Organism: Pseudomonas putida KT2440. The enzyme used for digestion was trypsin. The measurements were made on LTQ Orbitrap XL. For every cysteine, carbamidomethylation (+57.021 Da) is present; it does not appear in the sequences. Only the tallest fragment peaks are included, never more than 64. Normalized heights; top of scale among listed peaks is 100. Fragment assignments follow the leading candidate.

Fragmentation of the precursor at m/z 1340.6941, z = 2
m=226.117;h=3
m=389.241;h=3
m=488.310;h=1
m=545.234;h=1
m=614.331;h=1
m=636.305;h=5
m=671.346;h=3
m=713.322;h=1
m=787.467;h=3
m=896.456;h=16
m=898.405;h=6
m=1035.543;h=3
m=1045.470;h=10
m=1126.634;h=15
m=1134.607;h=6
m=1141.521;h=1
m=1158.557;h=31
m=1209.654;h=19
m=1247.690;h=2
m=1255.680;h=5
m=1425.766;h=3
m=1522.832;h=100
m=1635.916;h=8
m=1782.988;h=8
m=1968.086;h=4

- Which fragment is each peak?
  389.241 is y(3) +IEK; 488.310 is y(4) +V; 787.467 is y(7) +GEI; 1126.634 is y(10) +PLE; 1255.680 is y(11) +E; 1425.766 is y(13) +GL; 1522.832 is y(14) +P; 1635.916 is y(15) +I; 1782.988 is y(16) +F; 1968.086 is y(18) +GQ; 1209.654 is y(23)²⁺; 545.234 is b(5); 713.322 is b(7) +PA; 898.405 is b(9) +GQ; 1045.470 is b(10) +F; 1158.557 is b(11) +I; 1141.521 is b(11)-NH3; 226.117 is internal PQ; 614.331 is internal PAGQFI

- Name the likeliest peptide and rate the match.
    FDPQGPAGQFIPGLEPLEGEIVIEK, near certain

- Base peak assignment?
  m/z: 1522.832 | Ion: y(14) | Description: the last 14 residues (PGLEPLEGEIVIEK), charge 1+

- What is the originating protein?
  Hydrolase, isochorismatase family (PP_1826, Q88LV1), residues 78 to 102.